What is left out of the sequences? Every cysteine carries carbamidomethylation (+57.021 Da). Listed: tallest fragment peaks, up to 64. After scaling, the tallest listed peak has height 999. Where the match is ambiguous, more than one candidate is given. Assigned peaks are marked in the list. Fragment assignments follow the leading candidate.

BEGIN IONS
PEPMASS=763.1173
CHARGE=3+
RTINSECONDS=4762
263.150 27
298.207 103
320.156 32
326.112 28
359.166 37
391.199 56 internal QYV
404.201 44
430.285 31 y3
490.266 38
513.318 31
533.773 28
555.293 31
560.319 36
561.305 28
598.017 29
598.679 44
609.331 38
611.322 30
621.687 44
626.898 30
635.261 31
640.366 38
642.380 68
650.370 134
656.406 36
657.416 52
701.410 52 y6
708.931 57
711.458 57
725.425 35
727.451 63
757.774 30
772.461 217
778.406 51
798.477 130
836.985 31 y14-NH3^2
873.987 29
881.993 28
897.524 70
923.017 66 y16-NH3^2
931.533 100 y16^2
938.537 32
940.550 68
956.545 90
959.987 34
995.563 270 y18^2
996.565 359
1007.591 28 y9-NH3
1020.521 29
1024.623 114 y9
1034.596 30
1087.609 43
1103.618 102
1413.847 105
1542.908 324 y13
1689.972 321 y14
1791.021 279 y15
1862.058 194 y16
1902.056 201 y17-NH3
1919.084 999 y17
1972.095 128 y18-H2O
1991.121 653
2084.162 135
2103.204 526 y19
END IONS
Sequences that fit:
1) ALLAGATFQYVKPLLAAEVRR, confident
Modifications: none; Monoisotopic mass: 2286.3212 Da; Intensity explained: 52%; Bonds covered: 10 of 20; Precursor neutral mass: 2286.330 Da; Order taken from the database: A1-L2, Q9-K12, P13-L15, A16-E18, V19-R21

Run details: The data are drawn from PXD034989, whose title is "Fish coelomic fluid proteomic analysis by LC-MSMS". The digest was prepared with trypsin. Acquired on timsTOF Pro.